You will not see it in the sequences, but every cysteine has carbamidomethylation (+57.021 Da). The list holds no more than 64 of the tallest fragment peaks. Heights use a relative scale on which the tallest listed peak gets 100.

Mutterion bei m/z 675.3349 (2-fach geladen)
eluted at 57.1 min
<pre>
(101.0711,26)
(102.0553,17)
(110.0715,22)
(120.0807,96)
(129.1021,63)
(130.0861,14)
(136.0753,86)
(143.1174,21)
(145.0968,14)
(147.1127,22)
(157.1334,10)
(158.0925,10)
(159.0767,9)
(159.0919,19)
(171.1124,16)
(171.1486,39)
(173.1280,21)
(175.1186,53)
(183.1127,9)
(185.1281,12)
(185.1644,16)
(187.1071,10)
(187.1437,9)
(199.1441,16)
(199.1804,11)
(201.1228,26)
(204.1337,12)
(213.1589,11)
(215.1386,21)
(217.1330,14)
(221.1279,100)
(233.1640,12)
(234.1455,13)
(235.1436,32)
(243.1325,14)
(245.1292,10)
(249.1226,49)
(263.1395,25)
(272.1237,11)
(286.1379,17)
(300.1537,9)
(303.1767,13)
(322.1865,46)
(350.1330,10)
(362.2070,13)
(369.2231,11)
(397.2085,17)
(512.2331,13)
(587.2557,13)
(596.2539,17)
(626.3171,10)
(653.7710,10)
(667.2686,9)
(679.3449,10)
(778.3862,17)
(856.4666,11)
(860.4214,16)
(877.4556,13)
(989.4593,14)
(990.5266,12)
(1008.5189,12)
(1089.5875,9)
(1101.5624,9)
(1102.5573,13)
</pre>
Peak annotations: E immonium at 102.06, F immonium at 120.08, y1-H2O at 129.10, y1-NH3 at 130.09, Y immonium at 136.08, y1 at 147.11, a2 at 221.13, y2 at 234.15, b2 at 249.12, AID internal at 300.15, b3 at 362.21, y3 at 397.21, y4 at 512.23, y9 at 1101.56
Interpretation: TFIEYAIDYSK
Confidence: 99%
Chemical formula: C64H92N12O20
Calculated monoisotopic mass: 1348.6551 Da
Share of listed intensity explained: 39%
Backbone bonds with an ion: 6 of 10
Source protein: Enoyl-[acyl-carrier-protein] reductase (NADH) (PTTT1_LOCUS28402, A0A8J9S8F9)
Protein positions: 243-253
Neutral mass: 1348.655 Da

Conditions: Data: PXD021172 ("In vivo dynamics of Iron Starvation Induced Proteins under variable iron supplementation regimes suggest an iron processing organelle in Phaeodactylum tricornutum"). Origin (species): Phaeodactylum tricornutum. The sample: material: cells. Digestion was done with trypsin. Measurements were performed with Q Exactive Plus as the instrument.